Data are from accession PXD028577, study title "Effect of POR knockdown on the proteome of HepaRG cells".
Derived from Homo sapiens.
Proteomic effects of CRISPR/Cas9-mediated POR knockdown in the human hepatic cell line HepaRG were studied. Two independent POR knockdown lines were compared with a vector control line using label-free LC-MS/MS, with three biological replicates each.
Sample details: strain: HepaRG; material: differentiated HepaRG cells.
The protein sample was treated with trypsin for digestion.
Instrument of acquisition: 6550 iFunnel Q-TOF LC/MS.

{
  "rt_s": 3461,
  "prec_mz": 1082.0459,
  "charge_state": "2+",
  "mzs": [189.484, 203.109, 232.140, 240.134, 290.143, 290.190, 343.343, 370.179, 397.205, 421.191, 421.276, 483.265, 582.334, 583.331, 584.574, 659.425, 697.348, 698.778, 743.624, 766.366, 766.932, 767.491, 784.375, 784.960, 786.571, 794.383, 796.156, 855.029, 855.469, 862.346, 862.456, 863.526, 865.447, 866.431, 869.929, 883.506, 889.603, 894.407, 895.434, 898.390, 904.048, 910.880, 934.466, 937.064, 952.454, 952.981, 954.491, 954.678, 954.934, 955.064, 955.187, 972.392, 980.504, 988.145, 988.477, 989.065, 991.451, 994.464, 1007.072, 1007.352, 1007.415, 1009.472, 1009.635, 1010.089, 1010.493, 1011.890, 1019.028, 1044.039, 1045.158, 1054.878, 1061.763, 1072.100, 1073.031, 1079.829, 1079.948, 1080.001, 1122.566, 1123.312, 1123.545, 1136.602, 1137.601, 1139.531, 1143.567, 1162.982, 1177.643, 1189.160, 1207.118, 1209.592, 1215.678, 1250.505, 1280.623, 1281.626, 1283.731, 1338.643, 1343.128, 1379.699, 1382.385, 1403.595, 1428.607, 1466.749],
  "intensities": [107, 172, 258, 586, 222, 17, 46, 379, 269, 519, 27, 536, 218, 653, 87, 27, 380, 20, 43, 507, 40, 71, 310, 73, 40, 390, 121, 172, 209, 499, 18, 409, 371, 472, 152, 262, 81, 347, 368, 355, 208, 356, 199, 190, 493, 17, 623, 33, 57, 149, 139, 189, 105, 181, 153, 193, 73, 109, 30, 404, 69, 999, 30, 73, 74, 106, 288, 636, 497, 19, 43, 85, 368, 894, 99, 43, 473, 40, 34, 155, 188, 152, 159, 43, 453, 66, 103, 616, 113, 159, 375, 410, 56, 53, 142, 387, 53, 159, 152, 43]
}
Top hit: C[Pyro-carbamidomethyl]LLLVDSVASLGGTPLYMDR
Estimated probability: 70%
Peak labels:
290.14  y2
370.18  b3
421.19  y3
483.27  b4
582.33  b5
697.35  b6
766.37  b7-H2O
784.38  b7
794.38  y6
865.45  b8-H2O
895.43  y7
952.45  y8
954.49  b9
991.45  y9-H2O
1009.47  y9
1073.03  p-H2O++
1122.57  y10
1136.60  b11-H2O
1137.60  b11-H2O M+1
1209.59  y11
1280.62  y12
1281.63  y12 M+1
1379.70  y13
1466.75  b15